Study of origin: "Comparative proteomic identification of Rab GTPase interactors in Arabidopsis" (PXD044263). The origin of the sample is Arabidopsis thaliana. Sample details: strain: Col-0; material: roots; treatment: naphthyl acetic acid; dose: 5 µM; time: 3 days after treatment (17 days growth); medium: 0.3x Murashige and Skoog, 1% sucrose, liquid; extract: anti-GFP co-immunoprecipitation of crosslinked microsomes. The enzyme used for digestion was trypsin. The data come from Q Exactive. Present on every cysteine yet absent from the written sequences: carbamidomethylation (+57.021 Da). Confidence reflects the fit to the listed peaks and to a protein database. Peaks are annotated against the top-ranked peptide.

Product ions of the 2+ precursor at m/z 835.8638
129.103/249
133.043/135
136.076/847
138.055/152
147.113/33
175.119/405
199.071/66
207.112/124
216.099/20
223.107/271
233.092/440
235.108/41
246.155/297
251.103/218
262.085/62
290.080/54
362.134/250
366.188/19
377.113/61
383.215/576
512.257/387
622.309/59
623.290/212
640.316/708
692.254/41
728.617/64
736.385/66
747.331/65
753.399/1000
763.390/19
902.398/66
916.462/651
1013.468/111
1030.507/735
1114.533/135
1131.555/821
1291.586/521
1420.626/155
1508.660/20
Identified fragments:
y1 175.119
y2 246.155
y3 383.215
y4 512.257
y5 640.316
y6 753.399
y7 916.462
y8 1030.507
y9 1131.555
y10 1291.586
y11 1420.626
b2 251.103
y3-NH3 366.188
y5-H2O 622.309
y5-NH3 623.290
y9-NH3 1114.533
b2-H2O 233.092
b3-H2O 362.134
a2 223.107
internal-TN 216.099
internal-CT 262.085
internal-EC 290.080
internal-SEC 377.113
imm C(cam) 133.043
imm Y 136.076
Sequences that fit:
1. YSECTNYLQEHAR (prob. 0.99)
Modifications: only the fixed ones | Molecular formula: C70H103N21O25S | Monoisotopic mass: 1669.7155 Da | Matched intensity: 89% | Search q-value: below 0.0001 | Precursor neutral mass: 1669.713 Da